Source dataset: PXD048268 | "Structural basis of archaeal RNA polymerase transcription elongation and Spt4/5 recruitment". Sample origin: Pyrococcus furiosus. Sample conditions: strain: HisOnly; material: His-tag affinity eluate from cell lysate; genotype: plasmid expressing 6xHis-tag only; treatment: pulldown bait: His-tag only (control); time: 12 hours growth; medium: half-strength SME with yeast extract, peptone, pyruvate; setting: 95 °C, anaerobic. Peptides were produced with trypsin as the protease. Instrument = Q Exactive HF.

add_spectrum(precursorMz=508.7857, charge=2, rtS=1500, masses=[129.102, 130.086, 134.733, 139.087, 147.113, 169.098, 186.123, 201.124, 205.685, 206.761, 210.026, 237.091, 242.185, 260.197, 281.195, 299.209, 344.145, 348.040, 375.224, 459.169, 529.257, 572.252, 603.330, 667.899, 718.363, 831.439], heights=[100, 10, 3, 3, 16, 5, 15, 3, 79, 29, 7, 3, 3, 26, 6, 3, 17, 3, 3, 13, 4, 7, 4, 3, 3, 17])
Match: KGVEIDVEK (very strong)
PTMs: none
Chemical formula: C44H77N11O16
Calculated mass: 1015.5550 Da
Mass error: +1.8 ppm
Share of listed intensity explained: 44%
Backbone bonds with an ion: 4 of 8
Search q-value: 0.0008
Organism: Pyrococcus furiosus
Precursor neutral mass: 1015.557 Da
Order not fixed by the main ion series: K1-G2, V3-E4, I5-D6, V7-E8
Fragment assignments:
| m/z | ion |
|---|---|
| 147.113 | y1 |
| 375.224 | y3 |
| 603.330 | y5 |
| 831.439 | y7 |
| 186.123 | b2 |
| 129.102 | y1-H2O |
| 130.086 | y1-NH3 |
| 169.098 | b2-NH3 |